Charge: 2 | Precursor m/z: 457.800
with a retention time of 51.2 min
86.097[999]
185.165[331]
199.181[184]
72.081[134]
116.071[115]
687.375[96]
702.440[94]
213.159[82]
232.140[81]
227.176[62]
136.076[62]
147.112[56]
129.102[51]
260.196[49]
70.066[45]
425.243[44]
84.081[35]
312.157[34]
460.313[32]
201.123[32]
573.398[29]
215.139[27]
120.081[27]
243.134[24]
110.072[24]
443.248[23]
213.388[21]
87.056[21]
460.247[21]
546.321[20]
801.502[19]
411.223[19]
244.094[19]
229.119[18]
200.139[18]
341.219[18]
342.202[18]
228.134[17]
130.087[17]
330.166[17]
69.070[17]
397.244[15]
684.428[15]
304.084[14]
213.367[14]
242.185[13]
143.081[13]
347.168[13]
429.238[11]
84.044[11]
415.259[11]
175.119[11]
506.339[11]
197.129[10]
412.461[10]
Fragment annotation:
| m/z | ion |
|---|---|
| 147.112 | y1 |
| 260.196 | y2 |
| 460.313 | y4 |
| 573.398 | y5 |
| 702.440 | y6 |
| 801.502 | y7 |
| 213.159 | b2 |
| 342.202 | b3 |
| 129.102 | y1-H2O |
| 130.087 | y1-NH3 |
| 242.185 | y2-H2O |
| 684.428 | y6-H2O |
| 185.165 | a2 |
| 199.181 | IL-CO internal |
| 201.123 | IS internal |
| 215.139 | EI-CO internal |
| 227.176 | IL internal |
| 229.119 | VE internal |
| 243.134 | EI internal |
| 312.157 | EIS-H2O internal |
| 330.166 | EIS internal |
| 443.248 | EISI internal |
| 72.081 | immonium V |
| 84.044 | immonium E-H2O |
| 84.081 | immonium K-NH3 |
| 86.097 | immonium L/I |
Candidates:
#1 IVEISILK, 99%
PTMs: none
Formula: C43H79N9O12
Cleavages seen: 6 of 7
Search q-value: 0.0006
Observed mass: 913.585 Da

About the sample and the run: The analysed material came from Maribacter sp. MAR_2009_72. Experimental condition: strain: MAR_2009_72 (DSM 29384); material: cells; medium: HaHa_100V with 0.3 g/L casamino acids; treatment: galactose; dose: 2 g/L; time: harvest at OD600 0.25. Proteins were subjected to digestion with trypsin. Tandem mass spectra were obtained on Q Exactive HF by means of HCD fragmentation.